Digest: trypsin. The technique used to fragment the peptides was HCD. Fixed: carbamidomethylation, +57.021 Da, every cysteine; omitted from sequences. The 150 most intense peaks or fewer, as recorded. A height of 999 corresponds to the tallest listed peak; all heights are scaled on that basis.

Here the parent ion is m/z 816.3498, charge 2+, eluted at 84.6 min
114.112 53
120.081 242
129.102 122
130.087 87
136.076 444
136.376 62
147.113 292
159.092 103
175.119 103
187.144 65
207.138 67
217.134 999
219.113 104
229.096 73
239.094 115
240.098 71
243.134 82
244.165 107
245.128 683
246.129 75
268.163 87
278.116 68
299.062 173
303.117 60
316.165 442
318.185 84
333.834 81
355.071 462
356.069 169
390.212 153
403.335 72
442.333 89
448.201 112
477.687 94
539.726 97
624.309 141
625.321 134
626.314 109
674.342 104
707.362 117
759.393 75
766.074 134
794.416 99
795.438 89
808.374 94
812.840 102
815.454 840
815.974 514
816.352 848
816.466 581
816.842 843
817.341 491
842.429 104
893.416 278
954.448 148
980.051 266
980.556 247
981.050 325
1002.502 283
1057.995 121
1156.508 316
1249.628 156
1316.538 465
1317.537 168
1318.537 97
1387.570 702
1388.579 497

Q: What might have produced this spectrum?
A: PFACSDCGLSFGWK
P(correct): 0.99

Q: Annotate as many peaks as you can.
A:
217.13  a2
816.35  precursor 2+
1387.57  y12
245.13  b2
1388.58  y12 M+1
1316.54  y11
316.17  b3
1156.51  y10
147.11  y1
120.08  imm. F
1317.54  y11 M+1
390.21  y3
954.45  y8
624.31  y5
129.10  y1-H2O
219.11  internal FA
159.09  imm. W
794.42  y7
1318.54  y11 M+2
130.09  y1-NH3
246.13  b2 M+1

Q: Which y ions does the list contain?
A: y1, y3, y5, y7, y8, y10, y11 and y12.

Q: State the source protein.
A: Zinc finger protein 467 (ZNF467, Q7Z7K2), residues 354 to 367.

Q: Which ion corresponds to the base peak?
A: The signal at m/z 217.134 is annotated a2: the first 2 residues (PF), charge 1+, minus CO.